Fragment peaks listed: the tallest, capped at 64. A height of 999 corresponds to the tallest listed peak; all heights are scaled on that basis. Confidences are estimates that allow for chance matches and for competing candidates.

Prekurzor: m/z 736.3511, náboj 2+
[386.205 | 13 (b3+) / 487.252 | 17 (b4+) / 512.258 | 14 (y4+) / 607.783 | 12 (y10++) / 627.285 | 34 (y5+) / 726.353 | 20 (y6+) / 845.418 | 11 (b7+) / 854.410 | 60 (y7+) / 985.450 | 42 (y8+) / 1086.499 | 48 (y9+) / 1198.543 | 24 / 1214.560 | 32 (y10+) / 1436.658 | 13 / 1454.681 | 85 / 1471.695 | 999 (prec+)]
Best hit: GK[Lactyl]QTMQVDEHAR
Est. probability: 90%
Other contenders: n/a
Calculated mass: 1470.6885 Da
Precursor mass error: -0.6 ppm
Explained intensity: 91%
Bonds covered: 7 of 11
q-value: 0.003
Protein match: 3-ketoacyl-CoA thiolase, mitochondrial (Acaa2, Q8BWT1)
Protein positions: 213-224

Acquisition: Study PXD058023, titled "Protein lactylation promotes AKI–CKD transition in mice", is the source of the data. The sample was taken from Mus musculus. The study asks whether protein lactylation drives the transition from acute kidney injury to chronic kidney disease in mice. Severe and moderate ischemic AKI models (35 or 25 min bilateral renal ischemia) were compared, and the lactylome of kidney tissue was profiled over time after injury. Sample details: material: kidney. The peptides result from digestion with trypsin. Recorded on timsTOF Pro. Processing: isotope clusters collapsed and converted to charge 1; other peaks left as measured.